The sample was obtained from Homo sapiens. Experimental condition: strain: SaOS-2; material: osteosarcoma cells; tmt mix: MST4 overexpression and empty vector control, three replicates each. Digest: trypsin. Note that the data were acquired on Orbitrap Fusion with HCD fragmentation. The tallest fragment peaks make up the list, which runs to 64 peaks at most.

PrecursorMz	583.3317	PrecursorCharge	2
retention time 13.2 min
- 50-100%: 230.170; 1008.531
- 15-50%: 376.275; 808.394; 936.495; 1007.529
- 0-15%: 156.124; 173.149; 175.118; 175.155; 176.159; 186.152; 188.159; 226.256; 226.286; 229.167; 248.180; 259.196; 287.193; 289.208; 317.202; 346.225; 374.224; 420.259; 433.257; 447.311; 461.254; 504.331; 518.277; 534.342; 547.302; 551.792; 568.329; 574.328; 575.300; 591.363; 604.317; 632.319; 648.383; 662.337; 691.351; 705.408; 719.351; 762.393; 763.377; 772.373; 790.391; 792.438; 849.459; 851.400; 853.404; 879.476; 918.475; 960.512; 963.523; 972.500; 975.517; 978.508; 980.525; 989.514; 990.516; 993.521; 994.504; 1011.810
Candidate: [TMT6plex]-SGSGGGSAK[TMT6plex]
Confidence: 0.99
Modifications: a TMT 6/10/11-plex tag on the N-terminus and a TMT 6/10/11-plex tag on K9
Matched intensity: 52%
Protein's organism: Homo sapiens
Observed mass: 1164.649 Da
Order not fixed by the main ion series: none
Marked peaks: whole tag (230.170) | a1 (289.208) | b1 (317.202) | a2 (346.225) | b2 (374.224) | y1 (376.275) | a3 (433.257) | y2 (447.311) | b3 (461.254) | b4 (518.277) | y3 (534.342) | a5 (547.302) | precursor-H2O++ (574.328) | b5 (575.300) | y4 (591.363) | b6 (632.319) | y5 (648.383) | a7 (691.351) | y6 (705.408) | b7 (719.351) | a8 (762.393) | b8-H2O (772.373) | b8 (790.391) | y7 (792.438) | y8 (849.459)